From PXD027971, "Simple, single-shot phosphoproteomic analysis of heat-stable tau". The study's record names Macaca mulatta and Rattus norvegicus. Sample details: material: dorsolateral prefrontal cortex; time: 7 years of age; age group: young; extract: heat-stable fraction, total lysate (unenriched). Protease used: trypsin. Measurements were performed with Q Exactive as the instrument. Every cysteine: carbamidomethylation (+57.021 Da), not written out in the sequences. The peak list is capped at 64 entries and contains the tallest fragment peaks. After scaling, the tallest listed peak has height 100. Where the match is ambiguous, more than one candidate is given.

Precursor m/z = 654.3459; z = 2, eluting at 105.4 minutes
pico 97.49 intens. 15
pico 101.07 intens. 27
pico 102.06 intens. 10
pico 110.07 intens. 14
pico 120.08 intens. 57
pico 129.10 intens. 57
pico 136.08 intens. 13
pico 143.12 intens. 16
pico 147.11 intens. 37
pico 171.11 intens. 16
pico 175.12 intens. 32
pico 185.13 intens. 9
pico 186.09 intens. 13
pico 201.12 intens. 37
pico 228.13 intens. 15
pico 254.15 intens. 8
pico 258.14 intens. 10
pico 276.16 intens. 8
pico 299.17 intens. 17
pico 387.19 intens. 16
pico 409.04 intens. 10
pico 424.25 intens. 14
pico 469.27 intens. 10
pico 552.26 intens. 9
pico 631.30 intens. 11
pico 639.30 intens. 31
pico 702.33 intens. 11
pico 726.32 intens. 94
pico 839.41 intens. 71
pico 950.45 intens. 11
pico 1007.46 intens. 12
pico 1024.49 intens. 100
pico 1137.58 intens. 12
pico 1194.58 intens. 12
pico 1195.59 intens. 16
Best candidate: LGIGQISSFEEK
Match confidence: 0.99
Modified residues: none | Chemical formula: C58H94N14O20 | Monoisotopic mass: 1306.6769 Da | Error: +0.3 ppm | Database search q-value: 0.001 | From protein: Malate dehydrogenase (MDH2, G7MNY8) | Location: 303-314 | Species: Macaca mulatta | Observed mass: 1306.677 Da | Peptide ends: one end was not made by the enzyme
Peak annotations: 147.11 (y(1)); 276.16 (y(2)); 552.26 (y(4)); 639.30 (y(5)); 726.32 (y(6)); 839.41 (y(7)); 1024.49 (y(9)); 1137.58 (y(10)); 1194.58 (y(11)); 171.11 (b(2)); 469.27 (b(5)); 129.10 (y(1)-18); 258.14 (y(2)-18); 387.19 (y(3)-18); 950.45 (y(8)-17); 1007.46 (y(9)-17); 143.12 (a(2)); 186.09 (internal-GQ); 201.12 (internal-IS); 228.13 (internal-GIG); 299.17 (internal-IGQ); 101.07 (imm. Q); 102.06 (imm. E); 120.08 (imm. F); 1195.59 (y(11) 13C)